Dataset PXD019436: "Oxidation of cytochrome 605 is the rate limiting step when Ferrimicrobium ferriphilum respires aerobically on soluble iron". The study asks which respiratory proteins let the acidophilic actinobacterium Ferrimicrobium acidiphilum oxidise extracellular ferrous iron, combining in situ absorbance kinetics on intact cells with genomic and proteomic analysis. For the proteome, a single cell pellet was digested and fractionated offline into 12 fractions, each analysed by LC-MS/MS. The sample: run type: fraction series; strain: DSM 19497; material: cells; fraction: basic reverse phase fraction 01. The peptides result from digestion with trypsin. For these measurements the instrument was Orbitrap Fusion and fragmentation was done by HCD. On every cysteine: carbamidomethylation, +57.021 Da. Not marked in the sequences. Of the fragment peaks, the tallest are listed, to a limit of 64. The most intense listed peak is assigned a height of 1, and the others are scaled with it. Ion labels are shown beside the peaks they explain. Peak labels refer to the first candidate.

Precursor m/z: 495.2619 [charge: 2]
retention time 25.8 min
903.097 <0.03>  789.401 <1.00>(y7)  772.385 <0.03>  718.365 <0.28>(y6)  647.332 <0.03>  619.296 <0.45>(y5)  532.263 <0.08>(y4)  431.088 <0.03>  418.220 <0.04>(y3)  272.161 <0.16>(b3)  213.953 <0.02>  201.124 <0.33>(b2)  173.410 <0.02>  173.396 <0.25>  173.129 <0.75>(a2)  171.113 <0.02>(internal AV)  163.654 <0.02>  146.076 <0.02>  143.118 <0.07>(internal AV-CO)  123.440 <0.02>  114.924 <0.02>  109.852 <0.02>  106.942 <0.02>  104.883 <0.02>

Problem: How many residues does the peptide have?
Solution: 9 residues long.

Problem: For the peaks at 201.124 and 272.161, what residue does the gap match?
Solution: The observed gap, 71.037, agrees with the residue mass of alanine (A), 71.037.

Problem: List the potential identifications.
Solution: SIAVSNWGR
Confidence in the match: 0.99